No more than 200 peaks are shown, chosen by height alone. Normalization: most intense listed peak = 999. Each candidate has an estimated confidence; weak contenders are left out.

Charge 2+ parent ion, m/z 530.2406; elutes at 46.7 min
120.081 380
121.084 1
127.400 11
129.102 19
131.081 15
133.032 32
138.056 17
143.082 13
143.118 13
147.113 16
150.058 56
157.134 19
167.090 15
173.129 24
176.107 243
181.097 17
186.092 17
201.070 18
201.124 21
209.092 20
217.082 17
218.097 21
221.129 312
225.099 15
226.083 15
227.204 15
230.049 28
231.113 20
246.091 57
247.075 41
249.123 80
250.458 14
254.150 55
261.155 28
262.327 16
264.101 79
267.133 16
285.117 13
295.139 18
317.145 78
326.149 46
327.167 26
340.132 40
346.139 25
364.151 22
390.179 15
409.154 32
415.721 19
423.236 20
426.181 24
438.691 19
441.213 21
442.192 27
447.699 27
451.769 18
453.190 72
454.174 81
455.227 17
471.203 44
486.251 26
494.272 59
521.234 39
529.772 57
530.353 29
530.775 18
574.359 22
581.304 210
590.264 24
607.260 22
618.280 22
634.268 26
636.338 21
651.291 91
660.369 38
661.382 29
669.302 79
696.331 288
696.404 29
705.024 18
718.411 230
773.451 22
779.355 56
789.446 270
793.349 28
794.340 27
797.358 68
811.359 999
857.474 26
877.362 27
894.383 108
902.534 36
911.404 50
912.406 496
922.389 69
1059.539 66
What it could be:
#1 FTDDSARTF, 0.99
Chemical formula: C46H66N12O17
Theoretical neutral mass: 1058.4669 Da
Precursor error: -0.2 ppm
Share of listed intensity explained: 50%
Backbone bonds with an ion: 8 of 8
Protein's organism: Homo sapiens
Measured neutral mass: 1058.467 Da
Annotated peaks:
120.08	F immonium
121.08	F immonium M+1
217.08	internal TD
221.13	a2
231.11	b2-H2O
249.12	b2
267.13	y2
346.14	b3-H2O
364.15	b3
423.24	y3
438.69	b8-H2O++
447.70	b8++
494.27	y4
521.23	precursor-H2O++
581.30	y5
696.33	y6
793.35	b7
794.34	y7-NH3
811.36	y7
877.36	b8-NH3
912.41	y8
Likely also present: ASIAGSSIINK (2+, m/z 530.80): y1 147.11, y2 261.16, y5 574.36, y7 718.41, y8 789.45, y9 902.53

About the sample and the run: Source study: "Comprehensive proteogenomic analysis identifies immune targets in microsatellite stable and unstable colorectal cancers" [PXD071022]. The sample analysed here came from Homo sapiens. The peptides went into the measurement without being digested by a protease. The peptides were measured on Orbitrap Ascend.